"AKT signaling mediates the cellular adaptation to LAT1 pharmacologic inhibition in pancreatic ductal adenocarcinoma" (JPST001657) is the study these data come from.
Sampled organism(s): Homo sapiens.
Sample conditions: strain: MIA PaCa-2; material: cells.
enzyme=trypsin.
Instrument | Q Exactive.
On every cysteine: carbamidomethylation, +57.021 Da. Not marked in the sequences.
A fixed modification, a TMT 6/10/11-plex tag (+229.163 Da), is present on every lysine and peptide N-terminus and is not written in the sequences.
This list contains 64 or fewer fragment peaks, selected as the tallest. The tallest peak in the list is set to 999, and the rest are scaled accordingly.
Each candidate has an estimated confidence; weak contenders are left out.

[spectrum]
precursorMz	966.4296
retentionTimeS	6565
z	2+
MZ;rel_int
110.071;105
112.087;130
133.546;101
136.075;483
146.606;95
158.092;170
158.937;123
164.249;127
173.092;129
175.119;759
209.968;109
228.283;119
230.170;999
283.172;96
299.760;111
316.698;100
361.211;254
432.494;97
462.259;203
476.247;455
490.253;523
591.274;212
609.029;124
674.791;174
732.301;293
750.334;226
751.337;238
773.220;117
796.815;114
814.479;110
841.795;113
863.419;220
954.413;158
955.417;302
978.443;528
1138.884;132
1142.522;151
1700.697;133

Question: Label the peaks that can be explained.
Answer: 175.119 [y1], 476.247 [y4], 591.274 [y5], 954.413 [y8], 361.211 [b1], 490.253 [b2], 750.334 [b4], 863.419 [b5], 978.443 [b6], 158.092 [y1-NH3], 462.259 [a2], 173.092 [internal AT], 112.087 [R-NH3 immonium], 136.075 [Y immonium], 230.170 [tag ion]

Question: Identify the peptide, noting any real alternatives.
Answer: MEMELDYAEDATER (0.99)

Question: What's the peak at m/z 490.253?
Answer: m/z 490.253 represents b2, namely the first 2 residues (ME), charge 1+.